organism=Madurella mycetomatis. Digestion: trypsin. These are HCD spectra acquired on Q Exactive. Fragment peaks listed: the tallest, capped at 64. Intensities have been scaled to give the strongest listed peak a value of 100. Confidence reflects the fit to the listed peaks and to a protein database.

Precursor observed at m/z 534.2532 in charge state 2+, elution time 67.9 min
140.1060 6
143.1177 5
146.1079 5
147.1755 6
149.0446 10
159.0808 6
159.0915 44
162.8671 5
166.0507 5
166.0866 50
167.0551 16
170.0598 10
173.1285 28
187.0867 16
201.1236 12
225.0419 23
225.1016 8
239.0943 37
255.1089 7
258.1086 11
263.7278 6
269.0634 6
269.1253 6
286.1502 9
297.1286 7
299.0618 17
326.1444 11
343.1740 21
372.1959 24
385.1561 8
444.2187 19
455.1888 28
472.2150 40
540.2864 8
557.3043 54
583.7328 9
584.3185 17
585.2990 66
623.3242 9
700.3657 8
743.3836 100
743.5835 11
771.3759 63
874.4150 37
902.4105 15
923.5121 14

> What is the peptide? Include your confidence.
ADRELWMF (98%)

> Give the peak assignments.
W immonium (159.0915); y1+ (166.0866); y2+ (297.1286); b3-NH3+ (326.1444); b3+ (343.1740); a4+ (444.2187); b4-NH3+ (455.1888); b4+ (472.2150); a5+ (557.3043); b5+ (585.2990); a6+ (743.3836); b6+ (771.3759); b7+ (902.4105)